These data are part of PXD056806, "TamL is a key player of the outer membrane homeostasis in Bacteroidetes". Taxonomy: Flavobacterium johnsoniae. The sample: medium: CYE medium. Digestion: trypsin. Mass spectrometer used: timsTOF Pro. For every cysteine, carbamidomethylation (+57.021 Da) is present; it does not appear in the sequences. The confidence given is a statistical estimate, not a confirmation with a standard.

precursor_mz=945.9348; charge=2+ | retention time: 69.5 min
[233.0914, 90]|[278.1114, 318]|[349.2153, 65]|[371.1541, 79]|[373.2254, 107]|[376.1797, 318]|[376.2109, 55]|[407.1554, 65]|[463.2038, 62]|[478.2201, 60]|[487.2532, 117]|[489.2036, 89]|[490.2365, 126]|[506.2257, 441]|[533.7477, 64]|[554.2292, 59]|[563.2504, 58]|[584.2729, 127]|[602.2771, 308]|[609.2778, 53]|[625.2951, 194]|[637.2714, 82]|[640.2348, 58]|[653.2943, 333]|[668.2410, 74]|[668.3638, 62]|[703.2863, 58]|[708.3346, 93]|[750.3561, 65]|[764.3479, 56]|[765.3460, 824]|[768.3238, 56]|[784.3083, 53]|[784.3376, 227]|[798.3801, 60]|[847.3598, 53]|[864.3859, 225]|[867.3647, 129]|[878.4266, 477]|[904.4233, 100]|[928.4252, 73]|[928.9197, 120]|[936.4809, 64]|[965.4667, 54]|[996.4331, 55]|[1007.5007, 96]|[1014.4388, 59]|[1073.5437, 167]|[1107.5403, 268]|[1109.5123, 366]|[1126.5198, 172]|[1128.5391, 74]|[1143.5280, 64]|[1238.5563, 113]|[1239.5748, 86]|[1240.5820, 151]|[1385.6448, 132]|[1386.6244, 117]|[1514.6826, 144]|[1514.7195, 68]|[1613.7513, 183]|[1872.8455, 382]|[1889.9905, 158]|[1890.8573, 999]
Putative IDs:
#1 YNVEFMTQIYN[+0.9840]DQPK (confidence 95%)
Chemical formula: C85H123N19O28S | Calculated mass: 1889.8506 Da | Mass error: +2.4 ppm | Intensity explained: 63% | Bond coverage: 10 of 14 | Precursor neutral mass: 1889.855 Da
What each peak is: 278.1114 -> b2 | 487.2532 -> y4 | 489.2036 -> b4-NH3 | 506.2257 -> b4 | 584.2729 -> y5-H2O | 602.2771 -> y5 | 625.2951 -> a5 | 653.2943 -> b5 | 765.3460 -> y6 | 784.3376 -> b6 | 798.3801 -> y13-H2O++ | 864.3859 -> y14++ | 867.3647 -> b7-H2O | 878.4266 -> y7 | 1107.5403 -> y9 | 1109.5123 -> b9-NH3 | 1126.5198 -> b9 | 1238.5563 -> y10 | 1385.6448 -> y11 | 1386.6244 -> b11-H2O | 1514.6826 -> y12 | 1613.7513 -> y13 | 1890.8573 -> p